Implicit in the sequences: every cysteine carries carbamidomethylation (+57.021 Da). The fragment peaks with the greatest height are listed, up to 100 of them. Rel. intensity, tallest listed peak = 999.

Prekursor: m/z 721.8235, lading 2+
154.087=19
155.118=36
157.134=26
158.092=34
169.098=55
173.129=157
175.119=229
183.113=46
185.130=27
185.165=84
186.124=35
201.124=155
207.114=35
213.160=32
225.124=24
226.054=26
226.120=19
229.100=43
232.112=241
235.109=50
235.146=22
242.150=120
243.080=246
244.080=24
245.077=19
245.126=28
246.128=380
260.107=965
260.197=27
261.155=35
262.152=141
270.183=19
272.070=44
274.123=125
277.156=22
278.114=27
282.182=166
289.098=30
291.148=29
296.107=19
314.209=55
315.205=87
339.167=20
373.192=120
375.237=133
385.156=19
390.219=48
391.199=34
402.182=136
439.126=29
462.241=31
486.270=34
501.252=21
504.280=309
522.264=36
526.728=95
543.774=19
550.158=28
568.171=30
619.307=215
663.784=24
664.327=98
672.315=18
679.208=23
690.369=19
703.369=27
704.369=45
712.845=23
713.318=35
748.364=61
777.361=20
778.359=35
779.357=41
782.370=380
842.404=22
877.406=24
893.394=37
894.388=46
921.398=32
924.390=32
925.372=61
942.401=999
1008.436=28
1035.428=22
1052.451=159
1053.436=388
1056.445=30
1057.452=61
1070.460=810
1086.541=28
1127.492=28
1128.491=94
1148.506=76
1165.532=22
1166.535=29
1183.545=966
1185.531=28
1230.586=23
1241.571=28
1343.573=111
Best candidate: VCLQCYDELSR
ID confidence: 99%
Other contenders: nothing close
PTMs: only the fixed ones
Chemical formula: C59H95N17O21S2
Calculated mass: 1441.6330 Da
Matched intensity: 75%
Backbone bonds with an ion: 10 of 10
Measured neutral mass: 1441.632 Da
Peak annotations:
175.119 y_1
262.152 y_2
375.237 y_3
504.280 y_4
619.307 y_5
782.370 y_6
942.401 y_7
1070.460 y_8
1183.545 y_9
1343.573 y_10
260.107 b_2
373.192 b_3
501.252 b_4
158.092 y_1-NH3
245.126 y_2-NH3
486.270 y_4-H2O
924.390 y_7-H2O
925.372 y_7-NH3
1052.451 y_8-H2O
1053.436 y_8-NH3
526.728 y_8-H2O++
1165.532 y_9-H2O
663.784 y_10-NH3++
232.112 a_2
713.318 parent-NH3++
173.129 internal-LS-CO
183.113 internal-LS-H2O
201.124 internal-LS
242.150 internal-LQ
245.077 internal-DE
246.128 internal-CL-CO
274.123 internal-CL
289.098 internal-QC
402.182 internal-CLQ
439.126 internal-CYD
568.171 internal-CYDE
1166.535 y_9-H2O isotope

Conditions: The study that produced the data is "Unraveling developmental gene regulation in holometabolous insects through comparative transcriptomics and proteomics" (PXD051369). The sample was sourced from Bombyx mori. The sample: material: whole animal; time: pupa, day 3 post-pupation; stage: pupa. Proteins were subjected to digestion with trypsin. Data were collected with HCD fragmentation on Orbitrap Exploris 480.